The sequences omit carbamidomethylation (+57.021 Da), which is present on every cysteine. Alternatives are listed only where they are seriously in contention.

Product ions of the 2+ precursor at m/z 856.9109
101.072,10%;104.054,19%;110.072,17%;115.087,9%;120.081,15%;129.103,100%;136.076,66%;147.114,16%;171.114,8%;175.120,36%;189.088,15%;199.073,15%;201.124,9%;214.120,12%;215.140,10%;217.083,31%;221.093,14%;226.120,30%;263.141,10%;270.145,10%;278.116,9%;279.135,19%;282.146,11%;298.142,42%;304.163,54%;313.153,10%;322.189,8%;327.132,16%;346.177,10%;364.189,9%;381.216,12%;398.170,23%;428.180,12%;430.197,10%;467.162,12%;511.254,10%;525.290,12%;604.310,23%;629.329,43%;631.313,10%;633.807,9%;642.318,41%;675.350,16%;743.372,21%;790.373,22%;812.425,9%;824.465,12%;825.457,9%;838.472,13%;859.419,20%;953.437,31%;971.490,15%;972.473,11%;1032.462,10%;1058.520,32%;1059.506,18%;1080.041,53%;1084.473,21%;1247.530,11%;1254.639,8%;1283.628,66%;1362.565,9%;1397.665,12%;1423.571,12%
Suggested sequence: DTVNPQSDLNPLDER (99%)
Modified residues: none
Calculated monoisotopic mass: 1711.8013 Da
Error: +3.5 ppm
Intensity explained: 37%
Backbone bonds with an ion: 9 of 14
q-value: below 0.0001
Protein: Large ribosomal subunit protein bL32m (CAALFM_CR04580WA, Q5A6K5)
Location: 141-155
Precursor neutral mass: 1711.807 Da
Peak identities: 175.120 -> y(1), 304.163 -> y(2), 629.329 -> y(5), 743.372 -> y(6), 971.490 -> y(8), 1058.520 -> y(9), 1283.628 -> y(11), 642.318 -> y(11)^2, 1397.665 -> y(12), 217.083 -> b(2), 430.197 -> b(4), 633.807 -> y(11)-NH3^2, 199.073 -> b(2)-H2O, 298.142 -> b(3)-H2O, 189.088 -> a(2), 313.153 -> internal PQS, 428.180 -> internal PQSD, 101.072 -> imm(Q)

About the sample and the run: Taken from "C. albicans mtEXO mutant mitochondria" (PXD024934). The material is from Candida albicans. Sample conditions: material: isolated mitochondria; extract: FASP trypsin digest. Proteins were proteolysed with trypsin. Instrument used: LTQ Orbitrap Elite. Fragmentation used: HCD.